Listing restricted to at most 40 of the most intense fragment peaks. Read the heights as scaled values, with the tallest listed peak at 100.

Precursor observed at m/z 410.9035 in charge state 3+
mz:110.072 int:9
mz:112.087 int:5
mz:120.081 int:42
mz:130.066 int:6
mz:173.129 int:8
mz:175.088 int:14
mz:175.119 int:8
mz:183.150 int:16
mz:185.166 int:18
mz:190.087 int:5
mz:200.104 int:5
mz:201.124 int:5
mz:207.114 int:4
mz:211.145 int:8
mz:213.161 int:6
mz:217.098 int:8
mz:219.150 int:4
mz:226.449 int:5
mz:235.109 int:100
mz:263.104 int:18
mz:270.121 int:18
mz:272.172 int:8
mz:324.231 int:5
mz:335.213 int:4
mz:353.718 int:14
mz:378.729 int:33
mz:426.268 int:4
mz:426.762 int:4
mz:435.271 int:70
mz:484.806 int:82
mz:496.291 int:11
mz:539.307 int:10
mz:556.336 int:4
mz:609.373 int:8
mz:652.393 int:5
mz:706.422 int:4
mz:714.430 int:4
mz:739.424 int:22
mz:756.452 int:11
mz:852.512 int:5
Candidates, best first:
#1 DFVLSIQRPR | 99%
Mods: none; Formula: C55H91N17O15; Calculated monoisotopic mass: 1229.6881 Da; Precursor error: +0.5 ppm; Explained intensity: 76%; Bonds covered: 7 of 9; Measured neutral mass: 1229.689 Da; Residues whose order the peaks leave open: D1-F2, Q7-R8
Peak identities:
112.09: immonium R-NH3
120.08: immonium F
173.13: int. LS-CO
175.12: y1
185.17: int. VL-CO
201.12: int. LS
213.16: int. VL
235.11: a2
263.10: b2
272.17: y2
335.21: y5²⁺
378.73: y6²⁺
426.27: y7-H2O²⁺
426.76: y7-NH3²⁺
435.27: y7²⁺
484.81: y8²⁺
539.31: y4-NH3
556.34: y4
652.39: y5-NH3
739.42: y6-NH3
756.45: y6
852.51: y7-NH3

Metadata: Protease used: trypsin. Fragmented by HCD.